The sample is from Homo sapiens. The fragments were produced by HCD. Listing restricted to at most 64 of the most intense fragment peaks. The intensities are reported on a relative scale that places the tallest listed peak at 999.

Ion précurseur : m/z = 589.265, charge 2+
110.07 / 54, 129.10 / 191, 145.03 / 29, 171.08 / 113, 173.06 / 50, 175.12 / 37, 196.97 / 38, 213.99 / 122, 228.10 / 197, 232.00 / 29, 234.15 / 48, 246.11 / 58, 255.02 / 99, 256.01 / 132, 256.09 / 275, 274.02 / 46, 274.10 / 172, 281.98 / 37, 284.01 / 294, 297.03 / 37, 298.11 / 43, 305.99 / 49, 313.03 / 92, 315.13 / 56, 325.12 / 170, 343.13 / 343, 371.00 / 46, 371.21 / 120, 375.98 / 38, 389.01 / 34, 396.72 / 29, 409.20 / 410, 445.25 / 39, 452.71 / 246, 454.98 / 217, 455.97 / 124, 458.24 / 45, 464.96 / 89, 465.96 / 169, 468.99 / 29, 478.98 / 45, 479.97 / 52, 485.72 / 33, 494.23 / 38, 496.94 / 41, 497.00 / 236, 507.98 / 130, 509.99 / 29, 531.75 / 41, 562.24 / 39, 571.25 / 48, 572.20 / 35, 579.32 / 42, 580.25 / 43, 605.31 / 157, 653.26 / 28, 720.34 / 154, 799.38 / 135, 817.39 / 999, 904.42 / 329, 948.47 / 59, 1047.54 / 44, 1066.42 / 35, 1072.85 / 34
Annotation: 817.39 -> y7+, 409.20 -> y7++, 343.13 -> b4-H2O+, 904.42 -> y8+, 256.09 -> b3-H2O+, 452.71 -> y8++, 129.10 -> y1-H2O+, 274.10 -> b3+, 605.31 -> y5+, 720.34 -> y6+, 799.38 -> y7-H2O+, 371.21 -> y3+, 246.11 -> a3+, 110.07 -> imm H, 173.06 -> b2+, 234.15 -> y2+, 458.24 -> y4+, 580.25 -> precursor-H2O++, 531.75 -> y10++, 494.23 -> y9-H2O++
Suggested sequence: N[Deamidated]GTSPDFSHSK
How sure: near certain, 99%
Mods: deamidation on N1
Share of listed intensity explained: 54%
Species: Homo sapiens
Order not fixed by the main ion series: S10-K11